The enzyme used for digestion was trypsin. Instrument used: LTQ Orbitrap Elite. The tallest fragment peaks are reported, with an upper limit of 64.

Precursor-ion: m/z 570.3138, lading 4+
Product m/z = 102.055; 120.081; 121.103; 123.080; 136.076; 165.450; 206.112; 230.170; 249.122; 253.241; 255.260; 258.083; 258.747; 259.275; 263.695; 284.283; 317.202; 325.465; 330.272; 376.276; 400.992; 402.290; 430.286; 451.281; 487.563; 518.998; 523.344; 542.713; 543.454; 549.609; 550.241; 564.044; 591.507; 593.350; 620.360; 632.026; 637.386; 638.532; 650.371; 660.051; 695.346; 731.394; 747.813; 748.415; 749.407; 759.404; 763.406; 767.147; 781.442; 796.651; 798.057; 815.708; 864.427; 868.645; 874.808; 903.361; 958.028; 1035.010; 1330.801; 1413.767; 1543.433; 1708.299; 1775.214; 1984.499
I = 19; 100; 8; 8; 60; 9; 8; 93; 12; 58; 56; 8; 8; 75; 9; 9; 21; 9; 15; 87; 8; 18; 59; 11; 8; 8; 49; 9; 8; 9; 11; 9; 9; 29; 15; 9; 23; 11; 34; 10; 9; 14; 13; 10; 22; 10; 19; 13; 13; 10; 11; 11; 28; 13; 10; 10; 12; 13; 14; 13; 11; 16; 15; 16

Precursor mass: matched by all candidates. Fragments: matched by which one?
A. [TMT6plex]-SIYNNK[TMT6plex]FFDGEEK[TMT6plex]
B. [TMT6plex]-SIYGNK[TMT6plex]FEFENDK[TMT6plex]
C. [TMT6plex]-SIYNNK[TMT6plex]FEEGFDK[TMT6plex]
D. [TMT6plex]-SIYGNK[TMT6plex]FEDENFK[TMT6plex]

Answer: D
Matches (b and y ions) = 4 for A, 5 for B, 4 for C and 7 for D.

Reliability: secure
Labelled peaks:
| m/z | ion |
|---|---|
| 102.055 | imm E |
| 120.081 | imm F |
| 136.076 | imm Y |
| 230.170 | whole tag |
| 317.202 | b1 |
| 376.276 | y1 |
| 402.290 | a2 |
| 430.286 | b2 |
| 523.344 | y2 |
| 593.350 | b3 |
| 620.360 | y3-NH3 |
| 637.386 | y3 |
| 650.371 | b4 |
| 748.415 | y4-H2O |
| 749.407 | y4-NH3 |
| 864.427 | y5-NH3 |